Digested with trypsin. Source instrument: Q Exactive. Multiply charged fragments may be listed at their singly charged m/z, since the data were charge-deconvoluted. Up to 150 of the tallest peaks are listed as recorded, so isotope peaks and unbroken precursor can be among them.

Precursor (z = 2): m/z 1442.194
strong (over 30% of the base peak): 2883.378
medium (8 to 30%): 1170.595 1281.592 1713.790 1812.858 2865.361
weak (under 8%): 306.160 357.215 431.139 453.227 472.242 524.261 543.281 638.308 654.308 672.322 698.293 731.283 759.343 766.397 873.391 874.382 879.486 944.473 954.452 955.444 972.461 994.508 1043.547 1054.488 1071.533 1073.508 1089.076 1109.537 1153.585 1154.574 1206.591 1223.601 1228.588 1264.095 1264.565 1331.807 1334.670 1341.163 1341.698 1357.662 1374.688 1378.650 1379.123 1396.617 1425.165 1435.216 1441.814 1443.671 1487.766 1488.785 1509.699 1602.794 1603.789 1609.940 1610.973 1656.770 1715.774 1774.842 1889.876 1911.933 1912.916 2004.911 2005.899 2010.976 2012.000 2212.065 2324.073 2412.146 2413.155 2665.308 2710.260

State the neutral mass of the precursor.
It comes to 2882.373 Da, via (m/z − 1.00728) × 2.

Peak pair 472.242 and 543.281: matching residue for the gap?
A gap of 71.039 fits alanine (A), residue mass 71.037.

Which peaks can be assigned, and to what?
306.16: y2+ +MR
453.23: y3+ +F
524.26: y4+ +A
638.31: y5+ +N
766.40: y6+ +K
879.49: y7+ +L
994.51: y8+ +D
1109.54: y9+ +D
1281.59: y11+ +GD
1396.62: y12+ +D
1509.70: y13+ +L
1656.77: y14+ +F
1713.79: y15+ +G
1812.86: y16+ +V
1911.93: y17+ +V
2010.98: y18+ +V
2212.07: y20+ +SN
2412.15: y22+ +AE
1206.59: y22++
1264.10: y23++ +D
357.22: b3+ +KLD
472.24: b4+ +D
543.28: b5+ +A
672.32: b6+ +E
759.34: b7+ +S
873.39: b8+ +N
972.46: b9+ +V
1071.53: b10+ +V
1170.60: b11+ +V
1374.69: b13+ +GF
1487.77: b14+ +L
1602.79: b15+ +D
1774.84: b17+ +GD
1889.88: b18+ +D
2004.91: b19+ +D
1264.57: y11-NH3+
2324.07: y21-NH3+
654.31: b6-H2O+
954.45: b9-H2O+
955.44: b9-NH3+
1153.59: b11-NH3+
1357.66: b13-NH3+
944.47: a9+
2883.38: p+
431.14: internal DDAE
1603.79: b15+ iso1
2005.90: b19+ iso1
2413.16: y22+ iso1

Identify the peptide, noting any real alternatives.
KLDDAESNVVVGFLDGDDDLKNAFMR
Confidence: 99%
Close rivals: nothing close

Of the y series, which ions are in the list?
y2, y3, y4, y5, y6, y7, y8, y9, y11, y12, y13, y14, y15, y16, y17, y18, y20, y22 and y23.

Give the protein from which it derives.
Protein disulfide-isomerase (NEMVEDRAFT_v1g218982, A7SXD7), residues 142 to 167.

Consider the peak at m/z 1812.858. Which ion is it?
m/z 1812.858 is due to y16+, that is, the last 16 residues (VGFLDGDDDLKNAFMR), charge 1+.